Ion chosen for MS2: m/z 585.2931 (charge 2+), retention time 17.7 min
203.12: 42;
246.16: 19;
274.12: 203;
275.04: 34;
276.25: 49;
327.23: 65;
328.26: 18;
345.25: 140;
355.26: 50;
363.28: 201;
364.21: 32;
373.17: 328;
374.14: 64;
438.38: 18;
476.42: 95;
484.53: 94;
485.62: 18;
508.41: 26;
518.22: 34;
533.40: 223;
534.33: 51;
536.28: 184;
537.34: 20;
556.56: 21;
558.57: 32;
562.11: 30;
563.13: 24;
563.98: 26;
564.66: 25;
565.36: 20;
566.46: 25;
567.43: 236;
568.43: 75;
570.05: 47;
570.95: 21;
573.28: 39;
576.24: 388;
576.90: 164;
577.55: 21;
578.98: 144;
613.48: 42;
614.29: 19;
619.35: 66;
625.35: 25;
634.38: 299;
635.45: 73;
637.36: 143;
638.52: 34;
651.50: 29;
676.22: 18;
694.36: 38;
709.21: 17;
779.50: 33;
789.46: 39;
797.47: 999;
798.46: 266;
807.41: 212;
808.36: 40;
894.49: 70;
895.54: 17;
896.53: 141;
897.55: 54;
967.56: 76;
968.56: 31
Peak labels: 276.25 [y2+ +TR]; 363.28 [y3+ +S]; 476.42 [y4+ +L]; 533.40 [y5+ +G]; 634.38 [y6+ +T]; 797.47 [y7+ +Y]; 896.53 [y8+ +V]; 484.53 [y9++ +A]; 203.12 [b2+ +SD]; 274.12 [b3+ +A]; 373.17 [b4+ +V]; 536.28 [b5+ +Y]; 637.36 [b6+ +T]; 694.36 [b7+ +G]; 807.41 [b8+ +L]; 894.49 [b9+ +S]; 355.26 [b4-H2O+]; 518.22 [b5-H2O+]; 619.35 [b6-H2O+]; 789.46 [b8-H2O+]; 246.16 [a3+]; 345.25 [a4+ or y3-H2O+]; 576.24 [parent-H2O++]; 364.21 [y3+ iso1]; 374.14 [b4+ iso1]; 534.33 [y5+ iso1]; 537.34 [b5+ iso1]; 635.45 [y6+ iso1]; 638.52 [b6+ iso1]; 798.46 [y7+ iso1]; 808.36 [b8+ iso1]; 895.54 [b9+ iso1]; 897.55 [y8+ iso1]
Best candidate: SDAVYTGLSTR
Chance of being right: 99%
Modifications: none; Formula: C49H80N14O19; Calculated monoisotopic mass: 1168.5724 Da; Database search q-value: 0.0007; Neutral mass: 1168.572 Da

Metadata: The origin of the sample is Equus caballus. Digest: trypsin. Acquisition instrument: Orbitrap Fusion. The fragment scans are low resolution (about ±0.5 m/z).